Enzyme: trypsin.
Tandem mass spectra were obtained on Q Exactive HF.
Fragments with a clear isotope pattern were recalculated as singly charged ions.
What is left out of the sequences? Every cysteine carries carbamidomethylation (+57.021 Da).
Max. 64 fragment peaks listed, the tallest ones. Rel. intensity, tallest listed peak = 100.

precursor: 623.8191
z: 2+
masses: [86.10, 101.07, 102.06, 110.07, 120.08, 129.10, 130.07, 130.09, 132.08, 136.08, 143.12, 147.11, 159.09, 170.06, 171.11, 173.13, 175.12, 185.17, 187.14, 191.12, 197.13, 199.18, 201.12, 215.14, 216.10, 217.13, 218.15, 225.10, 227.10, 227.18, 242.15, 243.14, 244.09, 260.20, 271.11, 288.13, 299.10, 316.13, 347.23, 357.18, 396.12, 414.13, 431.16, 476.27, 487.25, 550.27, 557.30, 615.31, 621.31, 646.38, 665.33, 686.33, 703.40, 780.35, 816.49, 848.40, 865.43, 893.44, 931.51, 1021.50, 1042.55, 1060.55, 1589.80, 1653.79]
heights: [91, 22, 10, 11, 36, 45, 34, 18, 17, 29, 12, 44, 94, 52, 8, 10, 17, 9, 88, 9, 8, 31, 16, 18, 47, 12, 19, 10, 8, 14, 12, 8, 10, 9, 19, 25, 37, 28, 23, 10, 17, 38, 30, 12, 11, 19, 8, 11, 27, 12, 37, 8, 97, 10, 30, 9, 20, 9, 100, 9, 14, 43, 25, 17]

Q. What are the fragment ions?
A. y1 (147.11), y3 (347.23), y4 (476.27), y6 (646.38), y7 (703.40), y8 (816.49), y9 (931.51), y10 (1060.55), b2 (316.13), b3 (431.16), y1-H2O (129.10), y1-NH3 (130.09), y10-H2O (1042.55), a2 (288.13), precursor-NH3²⁺ (615.31), IG-CO internal (143.12), IG internal (171.11), TV-CO internal (173.13), TV internal (201.12), LE-CO internal (215.14), LE internal (243.14), GGLE internal (357.18), imm L/I (86.10), imm E (102.06), imm W (159.09)

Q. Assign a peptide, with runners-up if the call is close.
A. WEDIGGLETVK - firm

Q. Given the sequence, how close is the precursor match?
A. Compared with the calculated m/z (623.8193), the error amounts to -0.4 ppm.

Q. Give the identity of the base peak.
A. The peak at m/z 931.51 belongs to y9, i.e. the last 9 residues (DIGGLETVK), charge 1+.